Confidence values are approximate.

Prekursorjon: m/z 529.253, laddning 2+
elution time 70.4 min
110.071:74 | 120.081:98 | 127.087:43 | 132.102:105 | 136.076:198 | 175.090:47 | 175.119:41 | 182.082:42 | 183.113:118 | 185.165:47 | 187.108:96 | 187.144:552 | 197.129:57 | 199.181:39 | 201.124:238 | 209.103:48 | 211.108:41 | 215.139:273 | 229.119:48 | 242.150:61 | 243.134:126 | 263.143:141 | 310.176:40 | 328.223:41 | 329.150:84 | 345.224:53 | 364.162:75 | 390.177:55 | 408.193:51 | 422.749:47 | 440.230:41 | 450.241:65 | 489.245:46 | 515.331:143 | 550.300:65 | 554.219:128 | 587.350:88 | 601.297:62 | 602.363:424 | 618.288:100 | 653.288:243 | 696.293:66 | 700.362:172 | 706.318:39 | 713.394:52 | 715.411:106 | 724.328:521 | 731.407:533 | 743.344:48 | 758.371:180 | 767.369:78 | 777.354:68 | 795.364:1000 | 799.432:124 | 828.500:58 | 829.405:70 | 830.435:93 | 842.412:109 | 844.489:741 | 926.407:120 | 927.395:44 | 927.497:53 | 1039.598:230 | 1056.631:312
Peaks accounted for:
* 110.071 = imm H
* 132.102 = y1
* 242.150 = int(AVA)
* 263.143 = y2
* 554.219 = b5
* 653.288 = b6
* 706.318 = b7-H2O
* 724.328 = b7
* 767.369 = a8
* 777.354 = b8-H2O
* 795.364 = b8
* 926.407 = b9
First choice: THEDAVAAML, firm
Formula: C44H72N12O16S; Matched intensity: 28%; Backbone bonds with an ion: 5 of 9; Order not shown by the fragments: T1-A5

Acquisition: This one is from Homo sapiens. Recorded for this sample: material: primary tumor tissue (colon); clinical group: colorectal adenocarcinoma; extract: HLA class I peptides (W6/32 immunoprecipitation). Protease treatment was omitted before the peptides were measured. The instrument in this experiment was Orbitrap Ascend.